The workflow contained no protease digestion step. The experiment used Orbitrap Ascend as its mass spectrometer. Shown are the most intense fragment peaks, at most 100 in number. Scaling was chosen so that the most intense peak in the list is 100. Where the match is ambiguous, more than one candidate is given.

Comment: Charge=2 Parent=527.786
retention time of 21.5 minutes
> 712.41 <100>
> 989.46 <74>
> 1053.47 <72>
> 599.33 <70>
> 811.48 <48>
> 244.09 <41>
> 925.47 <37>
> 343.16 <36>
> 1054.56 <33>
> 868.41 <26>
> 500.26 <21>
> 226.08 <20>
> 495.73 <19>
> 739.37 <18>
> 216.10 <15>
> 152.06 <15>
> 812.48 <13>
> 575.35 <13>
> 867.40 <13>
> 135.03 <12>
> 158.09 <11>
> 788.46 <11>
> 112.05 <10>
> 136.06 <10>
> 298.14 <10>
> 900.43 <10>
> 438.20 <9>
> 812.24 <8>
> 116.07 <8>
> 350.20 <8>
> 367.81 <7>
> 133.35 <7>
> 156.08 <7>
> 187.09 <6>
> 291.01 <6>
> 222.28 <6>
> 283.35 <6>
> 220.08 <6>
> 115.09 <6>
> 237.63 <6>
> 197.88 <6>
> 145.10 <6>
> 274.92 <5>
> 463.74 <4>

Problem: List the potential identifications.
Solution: NEVIVTRSH, probability 99%

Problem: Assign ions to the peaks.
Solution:
ion	m/z
y1	156.08
a2	216.10
b2-H2O	226.08
b2	244.09
b3	343.16
y4	500.26
y5	599.33
y6	712.41
y7	811.48
parent	1054.56

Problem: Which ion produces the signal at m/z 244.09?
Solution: The signal at m/z 244.09 corresponds to b2, namely the first 2 residues (NE), charge 1+.

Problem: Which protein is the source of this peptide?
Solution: Solute carrier family 12 member 4 (SLC12A4, Q9UP95), residues 1026 to 1034.